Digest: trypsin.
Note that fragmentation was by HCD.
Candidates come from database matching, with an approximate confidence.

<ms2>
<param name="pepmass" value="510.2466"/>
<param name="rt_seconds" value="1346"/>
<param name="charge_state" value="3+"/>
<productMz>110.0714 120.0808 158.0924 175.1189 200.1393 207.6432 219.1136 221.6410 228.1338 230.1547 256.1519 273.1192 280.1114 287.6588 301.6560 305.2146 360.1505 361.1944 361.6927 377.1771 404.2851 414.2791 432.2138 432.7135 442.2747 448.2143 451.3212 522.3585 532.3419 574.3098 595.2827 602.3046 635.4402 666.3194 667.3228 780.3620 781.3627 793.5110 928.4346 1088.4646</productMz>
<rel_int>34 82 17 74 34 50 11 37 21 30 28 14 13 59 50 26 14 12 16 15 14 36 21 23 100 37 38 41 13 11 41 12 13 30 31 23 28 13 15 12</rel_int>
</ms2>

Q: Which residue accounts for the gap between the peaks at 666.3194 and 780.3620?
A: The observed gap, 114.0426, agrees with the residue mass of asparagine (N), 114.0429.

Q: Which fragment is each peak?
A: b1 at 442.2747 | imm F at 120.0808 | y1 at 175.1189 | b2^2 at 301.6560 | y5 at 595.2827 | b1^2 at 221.6410 | y4 at 448.2143 | a1 at 414.2791 | imm H at 110.0714 | y6 at 666.3194 | whole tag at 305.2146 | y7 at 780.3620 | b4^2 isotope at 432.7135 | b4^2 at 432.2138 | y1-17 at 158.0924 | y3 at 377.1771 | y3-17 at 360.1505 | y2-17 at 273.1192 | b2 at 602.3046 | internal AF at 219.1136 | a2 at 574.3098

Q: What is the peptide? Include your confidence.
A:
1. [TMTpro]-HC[Carbamidomethyl]FNAFASDR (99%)

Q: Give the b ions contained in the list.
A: b1, b2 and b4.

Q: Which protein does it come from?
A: Polypeptide N-acetylgalactosaminyltransferase 6 (GALNT6, Q8NCL4), residues 140 to 149 (shared; other genes: 1).